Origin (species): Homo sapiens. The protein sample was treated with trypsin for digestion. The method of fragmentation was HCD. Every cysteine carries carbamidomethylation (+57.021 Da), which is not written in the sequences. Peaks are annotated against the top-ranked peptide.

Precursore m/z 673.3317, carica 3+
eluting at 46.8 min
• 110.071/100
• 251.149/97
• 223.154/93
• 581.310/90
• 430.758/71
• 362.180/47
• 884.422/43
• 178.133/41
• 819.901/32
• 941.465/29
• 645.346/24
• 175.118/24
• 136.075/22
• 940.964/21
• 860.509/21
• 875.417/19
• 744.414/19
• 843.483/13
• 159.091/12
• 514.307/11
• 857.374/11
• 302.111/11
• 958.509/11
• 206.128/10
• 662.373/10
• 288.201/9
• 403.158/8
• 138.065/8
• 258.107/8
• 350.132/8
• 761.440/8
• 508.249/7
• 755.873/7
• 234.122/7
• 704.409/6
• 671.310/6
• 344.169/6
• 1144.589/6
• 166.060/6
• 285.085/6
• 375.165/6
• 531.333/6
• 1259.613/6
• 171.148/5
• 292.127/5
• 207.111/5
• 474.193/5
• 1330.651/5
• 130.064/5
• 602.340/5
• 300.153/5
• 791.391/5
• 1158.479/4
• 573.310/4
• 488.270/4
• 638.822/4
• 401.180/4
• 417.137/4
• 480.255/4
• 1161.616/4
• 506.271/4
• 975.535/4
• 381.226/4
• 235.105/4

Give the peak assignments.
175.118,y1 +R
288.201,y2 +L
531.333,y4 +SR
662.373,y5 +M
761.440,y6 +V
381.226,y6^2
860.509,y7 +V
430.758,y7^2
975.535,y8 +D
488.270,y8^2
1161.616,y9 +W
581.310,y9^2
638.822,y10^2 +D
755.873,y12^2 +YA
791.391,y13^2 +A
819.901,y14^2 +G
884.422,y15^2 +E
940.964,y16^2 +L
251.149,b2 +HL
508.249,b5 +EGA
671.310,b6 +Y
857.374,b8 +AD
1158.479,b10 +WD
514.307,y4-NH3
645.346,y5-NH3
744.414,y6-NH3
843.483,y7-NH3
958.509,y8-NH3
1144.589,y9-NH3
1259.613,y10-NH3
1330.651,y11-NH3
875.417,y15-H2O^2
362.180,b3-H2O
223.154,a2
480.255,a5
207.111,internal AY-CO
235.105,internal AY
258.107,internal EGA
292.127,internal GAY
300.153,internal LEG
302.111,internal DW
350.132,internal YAD
401.180,internal WDV
417.137,internal DWD
110.071,imm H
136.075,imm Y
159.091,imm W
941.465,y16^2+i

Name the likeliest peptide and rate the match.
{"HLEGAYADWDVVMSRLR": 0.99}

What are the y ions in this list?
y1, y2, y4, y5, y6, y7, y8, y9, y10, y12, y13, y14, y15 and y16.

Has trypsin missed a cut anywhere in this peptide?
The sequence shows 1: after R15.